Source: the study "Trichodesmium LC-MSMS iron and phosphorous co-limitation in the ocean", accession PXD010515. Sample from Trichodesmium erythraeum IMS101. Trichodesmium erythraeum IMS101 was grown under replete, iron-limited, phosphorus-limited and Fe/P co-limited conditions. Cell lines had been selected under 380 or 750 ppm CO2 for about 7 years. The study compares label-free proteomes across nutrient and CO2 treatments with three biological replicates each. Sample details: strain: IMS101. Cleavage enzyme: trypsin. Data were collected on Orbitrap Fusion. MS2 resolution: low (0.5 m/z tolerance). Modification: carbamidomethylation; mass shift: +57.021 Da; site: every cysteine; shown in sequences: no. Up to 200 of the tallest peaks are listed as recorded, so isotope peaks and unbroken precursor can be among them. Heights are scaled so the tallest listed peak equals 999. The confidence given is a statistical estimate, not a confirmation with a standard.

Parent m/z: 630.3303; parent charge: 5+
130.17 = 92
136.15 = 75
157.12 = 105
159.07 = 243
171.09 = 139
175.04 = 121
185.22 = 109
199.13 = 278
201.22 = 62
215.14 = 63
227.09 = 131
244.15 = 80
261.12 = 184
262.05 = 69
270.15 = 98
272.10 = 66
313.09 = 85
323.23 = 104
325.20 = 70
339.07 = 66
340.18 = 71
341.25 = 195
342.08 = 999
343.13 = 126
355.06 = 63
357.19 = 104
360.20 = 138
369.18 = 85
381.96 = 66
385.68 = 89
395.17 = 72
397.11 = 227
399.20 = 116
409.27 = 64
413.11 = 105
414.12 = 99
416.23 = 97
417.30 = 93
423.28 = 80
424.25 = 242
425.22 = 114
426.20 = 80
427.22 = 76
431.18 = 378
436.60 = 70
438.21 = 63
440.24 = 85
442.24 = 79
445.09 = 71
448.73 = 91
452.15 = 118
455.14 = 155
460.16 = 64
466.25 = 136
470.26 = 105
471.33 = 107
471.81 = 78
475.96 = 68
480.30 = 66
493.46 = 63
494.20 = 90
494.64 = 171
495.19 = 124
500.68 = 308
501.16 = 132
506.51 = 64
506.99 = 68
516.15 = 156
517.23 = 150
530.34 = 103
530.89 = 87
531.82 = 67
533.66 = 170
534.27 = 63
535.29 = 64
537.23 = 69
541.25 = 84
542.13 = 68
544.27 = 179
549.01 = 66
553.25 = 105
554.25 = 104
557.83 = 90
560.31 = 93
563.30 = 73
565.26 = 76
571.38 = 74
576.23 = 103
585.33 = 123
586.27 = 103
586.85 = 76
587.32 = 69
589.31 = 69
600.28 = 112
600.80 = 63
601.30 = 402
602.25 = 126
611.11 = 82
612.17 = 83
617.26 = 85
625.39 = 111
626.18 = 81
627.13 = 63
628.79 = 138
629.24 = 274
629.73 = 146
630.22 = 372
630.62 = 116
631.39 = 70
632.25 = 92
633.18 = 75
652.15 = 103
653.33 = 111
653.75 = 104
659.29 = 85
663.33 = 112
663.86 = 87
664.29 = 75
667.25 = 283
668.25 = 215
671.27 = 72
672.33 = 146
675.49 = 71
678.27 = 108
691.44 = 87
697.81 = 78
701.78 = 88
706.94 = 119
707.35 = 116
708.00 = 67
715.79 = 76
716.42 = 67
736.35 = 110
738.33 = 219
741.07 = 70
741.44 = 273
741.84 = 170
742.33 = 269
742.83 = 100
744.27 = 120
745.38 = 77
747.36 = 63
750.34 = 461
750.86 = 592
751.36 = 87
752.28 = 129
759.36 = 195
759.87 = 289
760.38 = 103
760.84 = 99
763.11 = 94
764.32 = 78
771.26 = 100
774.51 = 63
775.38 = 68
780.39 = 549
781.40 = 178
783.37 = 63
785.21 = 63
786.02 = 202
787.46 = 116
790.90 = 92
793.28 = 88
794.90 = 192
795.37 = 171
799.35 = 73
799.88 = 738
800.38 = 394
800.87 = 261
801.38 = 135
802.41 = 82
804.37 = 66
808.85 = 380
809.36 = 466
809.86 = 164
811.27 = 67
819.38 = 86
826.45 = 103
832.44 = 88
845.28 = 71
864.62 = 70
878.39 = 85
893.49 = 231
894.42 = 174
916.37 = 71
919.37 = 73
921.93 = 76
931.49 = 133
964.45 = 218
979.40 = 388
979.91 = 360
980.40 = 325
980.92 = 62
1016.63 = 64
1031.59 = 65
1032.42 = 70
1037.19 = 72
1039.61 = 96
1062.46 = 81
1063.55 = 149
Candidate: RLPNTHLVMHGSSSVPEDLLAIINEYGGK (confident, 99%)
PTMs: none
Theoretical neutral mass: 3146.6183 Da
Organism: Trichodesmium erythraeum
Assigned peaks: b15-H2O^2 = 799.88, y7 = 780.39, b15^2 = 809.36, b18^2 = 979.40, y6 = 667.25, y4 = 424.25, y8 = 893.49, y9 = 964.45, b14^2 = 759.36, y3 = 261.12, y7+i = 781.40, b8 = 931.49, y5 = 553.25, b2 = 270.15, b7 = 832.44, b9 = 1062.46, Imm-Y = 136.15, y5-H2O = 535.29